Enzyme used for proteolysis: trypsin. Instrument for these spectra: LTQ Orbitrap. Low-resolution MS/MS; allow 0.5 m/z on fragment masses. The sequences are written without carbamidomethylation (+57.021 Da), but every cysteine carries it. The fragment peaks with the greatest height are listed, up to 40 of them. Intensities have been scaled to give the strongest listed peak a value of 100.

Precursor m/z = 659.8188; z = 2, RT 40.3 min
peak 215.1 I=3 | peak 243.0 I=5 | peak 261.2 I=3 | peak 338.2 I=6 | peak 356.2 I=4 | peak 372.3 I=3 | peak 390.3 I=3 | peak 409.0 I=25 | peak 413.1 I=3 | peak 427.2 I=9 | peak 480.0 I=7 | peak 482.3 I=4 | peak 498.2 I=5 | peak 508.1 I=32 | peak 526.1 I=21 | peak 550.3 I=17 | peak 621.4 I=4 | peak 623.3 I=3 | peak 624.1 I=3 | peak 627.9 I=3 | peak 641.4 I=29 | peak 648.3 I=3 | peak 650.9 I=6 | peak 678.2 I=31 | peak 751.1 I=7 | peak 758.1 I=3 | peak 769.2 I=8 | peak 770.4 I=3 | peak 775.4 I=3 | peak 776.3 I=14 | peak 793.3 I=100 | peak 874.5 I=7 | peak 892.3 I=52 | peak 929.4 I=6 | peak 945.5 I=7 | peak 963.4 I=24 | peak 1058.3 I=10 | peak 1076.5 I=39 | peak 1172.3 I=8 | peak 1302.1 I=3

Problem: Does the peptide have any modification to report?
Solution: No reportable modification.

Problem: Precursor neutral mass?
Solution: 1317.623 Da. Working: subtract the proton mass 1.00728 from the m/z, then multiply by 2.

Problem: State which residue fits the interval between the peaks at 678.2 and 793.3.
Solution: They sit 115.1 apart, and that matches aspartate (D) (residue mass 115.0).

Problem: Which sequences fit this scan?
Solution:
* EILAVDGACENK: 99%

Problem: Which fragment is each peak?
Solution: 793.3 -> y7, 892.3 -> y8, 1076.5 -> y10, 508.1 -> b5-H2O, 678.2 -> y6, 641.4 -> b6, 409.0 -> b4-H2O, 963.4 -> y9, 526.1 -> b5, 550.3 -> y4, 776.3 -> y7-NH3, 1058.3 -> b10, 427.2 -> b4, 769.2 -> b8, 1172.3 -> b11, 874.5 -> y8-H2O, 751.1 -> b8-H2O, 945.5 -> y9-H2O, 338.2 -> b3-H2O, 650.9 -> parent-H2O²⁺, 929.4 -> b9, 243.0 -> b2, 498.2 -> a5, 621.4 -> y5, 356.2 -> b3, 482.3 -> y9²⁺, 623.3 -> b6-H2O, 775.4 -> y7-H2O, 261.2 -> y2, 390.3 -> y3, 770.4 -> b8 13C, 372.3 -> y3-H2O, 215.1 -> a2

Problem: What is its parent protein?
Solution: Venom allergen 5 (NPIL_305621, A0A8X6NAS7), residues 412 to 423.

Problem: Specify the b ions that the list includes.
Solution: b2, b3, b4, b5, b6, b8, b9, b10 and b11.